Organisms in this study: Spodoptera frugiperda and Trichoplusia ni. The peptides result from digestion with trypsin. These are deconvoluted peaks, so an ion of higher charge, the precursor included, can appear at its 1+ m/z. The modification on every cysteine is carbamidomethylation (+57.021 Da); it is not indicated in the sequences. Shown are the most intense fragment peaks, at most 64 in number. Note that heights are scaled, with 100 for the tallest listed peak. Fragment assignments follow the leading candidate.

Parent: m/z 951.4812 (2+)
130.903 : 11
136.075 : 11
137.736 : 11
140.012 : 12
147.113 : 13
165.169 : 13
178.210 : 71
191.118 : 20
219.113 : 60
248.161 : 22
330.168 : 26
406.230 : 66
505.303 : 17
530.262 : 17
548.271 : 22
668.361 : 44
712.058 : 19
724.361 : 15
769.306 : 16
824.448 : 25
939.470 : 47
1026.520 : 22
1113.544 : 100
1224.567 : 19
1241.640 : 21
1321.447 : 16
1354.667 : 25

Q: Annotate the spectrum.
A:
y1 +K	147.113
y2 +T	248.161
y4 +GT	406.230
y5 +V	505.303
y6 +Y	668.361
y8 +GV	824.448
y9 +N(+0.98)	939.470
y10 +S	1026.520
y11 +S	1113.544
y13 +LQ	1354.667
b2 +AF	219.113
b5 +ITD	548.271
y12-NH3	1224.567
b5-H2O	530.262
a2	191.118
internal ITD	330.168
imm(Y)	136.075

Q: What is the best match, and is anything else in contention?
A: AFITDLQSSN(+0.98)GVYVGTTK, probability 0.98

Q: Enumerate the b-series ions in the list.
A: b2 and b5.